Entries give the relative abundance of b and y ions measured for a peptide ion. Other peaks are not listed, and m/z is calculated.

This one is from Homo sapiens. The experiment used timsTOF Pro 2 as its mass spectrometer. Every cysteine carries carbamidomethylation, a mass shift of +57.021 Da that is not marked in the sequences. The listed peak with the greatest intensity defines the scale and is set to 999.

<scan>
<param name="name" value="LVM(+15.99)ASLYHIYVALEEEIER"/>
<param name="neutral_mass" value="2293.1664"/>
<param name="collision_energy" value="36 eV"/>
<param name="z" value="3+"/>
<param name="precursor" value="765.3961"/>
<mz_array>417.2456 466.2390 518.2643 522.7809 546.2882 653.8469 675.3308 750.8883 804.3734 832.4199 917.4575 931.4706 932.4780 967.9965 988.4946 1041.5143 1087.5630 1091.0485 1207.6180 1250.6263 1363.7103 1377.7235 1500.7693</mz_array>
<intensity_array>185 259 518 654 876 567 839 358 999 641 481 679 999 629 604 481 136 185 801 801 271 938 148</intensity_array>
<annotation>"y3" "b8^2" "b5" "b9^2" "y4" "b11^2" "y5" "y12^2" "y6" "y13^2" "y7" "b8" "y15^2" "y16^2" "y8" "y17^2" "y9" "y18^2" "b10" "y10" "y11" "b12" "y12"</annotation>
</scan>

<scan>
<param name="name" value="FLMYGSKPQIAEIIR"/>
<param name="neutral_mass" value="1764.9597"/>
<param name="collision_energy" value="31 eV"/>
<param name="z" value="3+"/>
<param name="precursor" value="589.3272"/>
<mz_array>261.1598 392.2002 401.2871 470.2847 601.3668 606.3589 683.3472 687.8906 714.4509 753.4109 939.5622 1211.7107</mz_array>
<intensity_array>979 196 431 725 646 215 235 979 529 999 529 490</intensity_array>
<annotation>"b2" "b3" "y3" "y8^2" "y5" "y11^2" "b12^2" "y12^2" "y6" "y13^2" "y8" "y11"</annotation>
</scan>

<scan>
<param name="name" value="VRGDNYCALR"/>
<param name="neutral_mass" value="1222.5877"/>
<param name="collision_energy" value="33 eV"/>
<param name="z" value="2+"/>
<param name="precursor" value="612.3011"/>
<mz_array>428.2252 519.2708 682.3341 865.3621 936.3992 968.4254</mz_array>
<intensity_array>266 173 999 280 346 160</intensity_array>
<annotation>"b4" "y4" "y5" "b7" "b8" "y8"</annotation>
</scan>

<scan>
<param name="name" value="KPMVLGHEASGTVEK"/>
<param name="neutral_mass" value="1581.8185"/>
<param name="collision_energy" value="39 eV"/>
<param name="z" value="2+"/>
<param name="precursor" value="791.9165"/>
<mz_array>276.1554 357.1955 375.2238 456.2639 533.2930 569.3480 620.3250 626.3694 691.3621 820.4047 892.4709 957.4636 963.5081 1014.4850 1127.5691 1226.6376</mz_array>
<intensity_array>169 796 677 796 339 542 728 965 406 423 339 999 728 491 830 339</intensity_array>
<annotation>"y2" "b3" "y3" "b4" "y5" "b5" "y6" "b6" "y7" "y8" "b8" "y9" "b9" "y10" "y11" "y12"</annotation>
</scan>

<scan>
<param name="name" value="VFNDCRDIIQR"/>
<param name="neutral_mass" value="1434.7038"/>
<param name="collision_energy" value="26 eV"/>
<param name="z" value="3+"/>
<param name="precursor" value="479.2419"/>
<mz_array>247.1441 303.1775 400.7405 416.2616 480.7558 529.3456 538.2693 595.2908 644.3726 668.8250</mz_array>
<intensity_array>135 130 178 70 907 281 216 999 119 621</intensity_array>
<annotation>"b2" "y2" "y6^2" "y3" "y7^2" "y4" "y8^2" "y9^2" "y5" "y10^2"</annotation>
</scan>

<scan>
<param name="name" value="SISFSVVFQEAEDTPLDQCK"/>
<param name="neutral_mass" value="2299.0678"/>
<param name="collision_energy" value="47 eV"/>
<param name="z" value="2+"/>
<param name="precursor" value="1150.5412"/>
<mz_array>435.2020 435.2238 522.2559 550.2290 663.3130 720.3926 760.3658 861.4135 867.4611 976.4404 995.5197 1176.5201 1195.5994 1305.5627 1324.6420 1540.7166 1580.6897 1679.7582</mz_array>
<intensity_array>632 147 661 764 705 147 558 382 397 441 323 720 764 147 147 338 999 632</intensity_array>
<annotation>"y3" "b4" "b5" "y4" "y5" "b7" "y6" "y7" "b8" "y8" "b9" "y10" "b11" "y11" "b12" "b14" "y13" "y14"</annotation>
</scan>

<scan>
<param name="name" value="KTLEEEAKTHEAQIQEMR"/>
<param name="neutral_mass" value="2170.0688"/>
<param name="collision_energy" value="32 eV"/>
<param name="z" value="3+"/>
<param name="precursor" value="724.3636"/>
<mz_array>306.1594 435.2020 515.7744 563.2606 571.2746 584.3038 601.3192 621.7984 648.8251 676.3447 684.3437 685.8459 721.3644 730.3618 748.3730 801.3989 804.4033 850.4070 875.4404 914.9283 929.4938 933.4656 971.4704 1004.4830 1021.9942 1030.5415 1141.5419 1242.5896 1370.6846 1495.7388</mz_array>
<intensity_array>451 330 293 218 999 563 173 173 406 300 240 225 83 285 579 83 383 579 158 346 338 496 218 308 165 165 195 83 83 233</intensity_array>
<annotation>"y2" "y3" "b9^2" "y4" "y9^2" "b10^2" "b5" "y10^2" "b11^2" "y5" "b12^2" "y11^2" "y12^2" "b6" "b13^2" "b7" "y6" "y14^2" "y7" "y15^2" "b8" "b16^2" "y16^2" "y8" "y17^2" "b9" "y9" "y10" "y11" "b13"</annotation>
</scan>

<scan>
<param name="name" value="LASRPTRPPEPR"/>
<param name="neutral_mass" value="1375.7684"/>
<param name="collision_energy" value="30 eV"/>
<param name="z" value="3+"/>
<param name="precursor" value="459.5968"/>
<mz_array>272.1717 426.7379 428.2616 475.2643 498.2671 553.3093 553.3149 595.3198 751.4210 949.5214</mz_array>
<intensity_array>529 549 410 889 490 500 300 210 470 999</intensity_array>
<annotation>"y2" "y7^2" "b4" "y8^2" "y4" "b10^2" "y9^2" "y5" "y6" "y8"</annotation>
</scan>

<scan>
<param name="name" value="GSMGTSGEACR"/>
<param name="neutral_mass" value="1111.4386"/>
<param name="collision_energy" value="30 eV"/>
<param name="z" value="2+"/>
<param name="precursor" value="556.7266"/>
<mz_array>333.1227 335.1496 406.1867 434.1704 535.2293 592.2508 679.2828 780.3305 837.3519 968.3925</mz_array>
<intensity_array>336 281 172 180 328 78 999 398 484 320</intensity_array>
<annotation>"b4" "y2" "y3" "b5" "y4" "y5" "y6" "y7" "y8" "y9"</annotation>
</scan>

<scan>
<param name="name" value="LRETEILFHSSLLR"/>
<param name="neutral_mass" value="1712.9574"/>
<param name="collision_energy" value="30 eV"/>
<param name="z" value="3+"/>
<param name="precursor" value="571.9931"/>
<mz_array>288.2030 356.7086 430.2429 486.7849 488.3191 500.2827 543.3269 570.3140 575.3511 629.3253 712.4100 742.4094 855.4935 859.4785 972.5625 1002.5618 1085.6466 1139.6207</mz_array>
<intensity_array>71 577 439 269 412 187 187 165 999 642 533 329 252 121 401 302 230 296</intensity_array>
<annotation>"y2" "y6^2" "y7^2" "y8^2" "y4" "b4" "y9^2" "b9^2" "y5" "b5" "y6" "b6" "b7" "y7" "y8" "b8" "y9" "b9"</annotation>
</scan>

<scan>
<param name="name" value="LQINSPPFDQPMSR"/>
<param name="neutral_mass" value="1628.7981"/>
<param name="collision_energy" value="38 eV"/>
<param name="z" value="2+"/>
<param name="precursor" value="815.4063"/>
<mz_array>242.1499 262.1510 355.2340 469.2769 490.2442 556.3090 618.3028 653.3617 733.3298 977.4509 1074.5037 1161.5358 1275.5786 1388.6627</mz_array>
<intensity_array>287 126 999 344 655 678 539 723 505 586 953 517 253 149</intensity_array>
<annotation>"b2" "y2" "b3" "b4" "y4" "b5" "y5" "b6" "y6" "y8" "y9" "y10" "y11" "y12"</annotation>
</scan>

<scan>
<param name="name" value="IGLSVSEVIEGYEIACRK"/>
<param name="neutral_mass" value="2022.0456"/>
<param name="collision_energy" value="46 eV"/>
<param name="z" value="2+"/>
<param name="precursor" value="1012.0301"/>
<mz_array>371.2289 534.2817 647.3657 686.3719 776.4083 785.4404 939.4717 996.4931 1027.5670 1125.5358 1238.6198 1553.7628 1652.8312</mz_array>
<intensity_array>377 655 999 377 868 573 540 164 540 557 393 819 557</intensity_array>
<annotation>"b4" "y4" "y5" "b7" "y6" "b8" "y7" "y8" "b10" "y9" "y10" "y13" "y14"</annotation>
</scan>

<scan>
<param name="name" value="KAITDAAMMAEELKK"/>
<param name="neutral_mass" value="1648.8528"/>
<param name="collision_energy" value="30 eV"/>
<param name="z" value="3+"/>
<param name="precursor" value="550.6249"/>
<mz_array>259.1708 275.2078 313.2234 336.1898 388.2918 414.2711 424.7310 467.2303 490.2512 517.3344 525.7698 529.2980 600.3351 618.8018 631.7914 646.3770 669.3256 671.3723 717.4141 725.8677 761.3862 802.4128 848.4546 933.4532 979.4951 1004.4904 1050.5322 1121.5693 1133.5330 1236.5963 1337.6439 1375.6595</mz_array>
<intensity_array>327 212 106 350 235 276 309 129 276 170 110 497 797 345 129 350 221 709 999 474 106 336 400 267 51 364 170 97 46 51 115 46</intensity_array>
<annotation>"y4^2" "y2" "b3" "b7^2" "y3" "b4" "y7^2" "b9^2" "y8^2" "y4" "y9^2" "b5" "b6" "y11^2" "b12^2" "y5" "y12^2" "b7" "y6" "y13^2" "y14^2" "b8" "y7" "b9" "y8" "b10" "y9" "y10" "b11" "y11" "y12" "b13"</annotation>
</scan>